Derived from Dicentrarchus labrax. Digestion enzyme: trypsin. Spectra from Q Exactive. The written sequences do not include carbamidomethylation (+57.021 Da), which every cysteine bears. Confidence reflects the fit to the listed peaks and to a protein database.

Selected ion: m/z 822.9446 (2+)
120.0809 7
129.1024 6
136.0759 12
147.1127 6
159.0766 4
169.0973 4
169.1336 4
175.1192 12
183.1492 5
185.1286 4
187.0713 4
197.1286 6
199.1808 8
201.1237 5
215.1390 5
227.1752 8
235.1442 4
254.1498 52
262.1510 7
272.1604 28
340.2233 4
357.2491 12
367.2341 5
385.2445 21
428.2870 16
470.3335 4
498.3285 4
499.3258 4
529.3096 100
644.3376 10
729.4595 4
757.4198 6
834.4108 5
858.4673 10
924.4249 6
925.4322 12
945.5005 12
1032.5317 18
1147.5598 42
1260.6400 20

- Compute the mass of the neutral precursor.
  Evaluating 2 × (m/z − 1.00728) gives 1643.875 Da.

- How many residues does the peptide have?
  Its length is 16 residues.

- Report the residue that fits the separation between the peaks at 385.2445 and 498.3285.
  gap=113.0840; residue=leucine or isoleucine (L/I); residue mass=113.0841

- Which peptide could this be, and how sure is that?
  #1 GTLLIDSSTIDPAVSR (99%)

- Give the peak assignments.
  [(159.0766, "b2"), (169.0973, "int PA"), (175.1192, "y1"), (197.1286, "int TL-H2O"), (199.1808, "int LL-CO"), (215.1390, "int TL"), (227.1752, "int LL"), (254.1498, "b3-H2O"), (262.1510, "y2"), (272.1604, "b3"), (357.2491, "a4"), (367.2341, "b4-H2O"), (385.2445, "b4"), (470.3335, "a5"), (498.3285, "b5"), (529.3096, "y5"), (644.3376, "y6"), (757.4198, "y7"), (858.4673, "y8"), (945.5005, "y9"), (1032.5317, "y10"), (1147.5598, "y11"), (1260.6400, "y12")]

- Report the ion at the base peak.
  The ion y5 accounts for m/z 529.3096: the last 5 residues (PAVSR), charge 1+.

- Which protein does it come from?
  3-hydroxyisobutyrate dehydrogenase (hibadha, A0A8C4HMD2), residues 123 to 138.

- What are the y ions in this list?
  y1, y2, y5, y6, y7, y8, y9, y10, y11 and y12.

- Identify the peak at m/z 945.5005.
  The peak at m/z 945.5005 comes from y9, that is, the last 9 residues (STIDPAVSR), charge 1+.